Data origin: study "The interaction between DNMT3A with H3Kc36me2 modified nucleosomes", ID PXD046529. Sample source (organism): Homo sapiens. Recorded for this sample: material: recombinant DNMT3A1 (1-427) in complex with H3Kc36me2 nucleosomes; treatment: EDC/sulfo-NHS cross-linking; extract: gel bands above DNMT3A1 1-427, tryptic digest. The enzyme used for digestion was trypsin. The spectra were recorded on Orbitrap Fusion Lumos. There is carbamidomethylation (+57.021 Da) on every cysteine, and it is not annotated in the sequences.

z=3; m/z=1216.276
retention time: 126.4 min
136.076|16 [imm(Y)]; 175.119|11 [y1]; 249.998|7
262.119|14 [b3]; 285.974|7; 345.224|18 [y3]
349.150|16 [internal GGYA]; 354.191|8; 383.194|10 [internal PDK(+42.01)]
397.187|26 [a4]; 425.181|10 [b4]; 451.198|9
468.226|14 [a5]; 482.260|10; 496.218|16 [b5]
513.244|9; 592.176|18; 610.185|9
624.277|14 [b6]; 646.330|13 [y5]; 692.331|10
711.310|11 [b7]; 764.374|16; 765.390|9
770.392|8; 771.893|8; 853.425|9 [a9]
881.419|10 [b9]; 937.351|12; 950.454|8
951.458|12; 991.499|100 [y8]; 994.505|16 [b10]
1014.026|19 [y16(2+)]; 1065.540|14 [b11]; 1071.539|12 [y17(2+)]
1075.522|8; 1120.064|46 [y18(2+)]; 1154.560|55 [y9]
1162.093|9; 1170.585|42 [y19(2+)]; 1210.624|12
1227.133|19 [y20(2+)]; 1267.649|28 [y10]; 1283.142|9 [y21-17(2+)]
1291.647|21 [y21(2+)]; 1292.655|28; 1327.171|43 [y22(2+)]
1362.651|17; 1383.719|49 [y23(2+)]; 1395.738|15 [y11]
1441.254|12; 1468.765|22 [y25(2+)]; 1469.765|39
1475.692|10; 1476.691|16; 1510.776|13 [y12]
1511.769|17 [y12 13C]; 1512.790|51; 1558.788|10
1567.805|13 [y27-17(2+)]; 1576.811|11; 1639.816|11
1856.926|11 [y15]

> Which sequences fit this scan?
- FGGYAQSGLLAEITPDK(+42.01)AFQDKLYPFTWDAVR (confidence 90%)

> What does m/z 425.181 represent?
m/z 425.181 is identified as b4, representing the first 4 residues (FGGY), charge 1+.